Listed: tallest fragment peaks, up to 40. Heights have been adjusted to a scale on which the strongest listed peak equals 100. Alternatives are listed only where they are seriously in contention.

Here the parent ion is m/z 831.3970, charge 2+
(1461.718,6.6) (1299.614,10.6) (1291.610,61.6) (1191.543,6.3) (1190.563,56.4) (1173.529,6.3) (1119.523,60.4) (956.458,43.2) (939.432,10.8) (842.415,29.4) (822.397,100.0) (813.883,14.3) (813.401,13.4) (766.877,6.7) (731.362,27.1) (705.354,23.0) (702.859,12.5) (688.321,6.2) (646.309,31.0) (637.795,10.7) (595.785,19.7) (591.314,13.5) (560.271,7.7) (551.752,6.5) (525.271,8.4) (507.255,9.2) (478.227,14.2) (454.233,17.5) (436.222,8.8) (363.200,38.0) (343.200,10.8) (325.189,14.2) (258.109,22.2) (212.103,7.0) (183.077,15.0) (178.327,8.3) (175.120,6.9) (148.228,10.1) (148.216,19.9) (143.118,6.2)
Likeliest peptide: EAGLTAYNHNLDTSR
Posterior probability: 0.99
Elemental formula: C69H108N22O26
Calculated monoisotopic mass: 1660.7805 Da
Precursor mass error: -0.6 ppm
Bonds covered: 13 of 14
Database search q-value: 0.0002
Residues whose order the peaks leave open: T13-S14
Identified fragments: y1 (175.120), b2-H2O (183.077), b3 (258.109), internal-AGLT (343.200), y3 (363.200), b5-H2O (454.233), y4 (478.227), b6-H2O (525.271), y9-NH3++ (551.752), y9++ (560.271), y5 (591.314), y10++ (595.785), y11-NH3++ (637.795), y11++ (646.309), y12++ (702.859), y6 (705.354), y13++ (731.362), y14++ (766.877), precursor-H2O++ (822.397), y7 (842.415), b9-H2O (939.432), y8 (956.458), y9 (1119.523), y10-NH3 (1173.529), y10 (1190.563), y11 (1291.610), b12 (1299.614), y13 (1461.718)

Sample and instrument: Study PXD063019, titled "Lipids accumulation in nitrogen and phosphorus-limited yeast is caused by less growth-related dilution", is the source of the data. The study covers Yarrowia lipolytica and Rhodotorula toruloides. Sample conditions: strain: IFO0880; material: cells; method: label-free data-dependent acquisition, Orbitrap Fusion Lumos. Digested with trypsin. Fragmentation: HCD.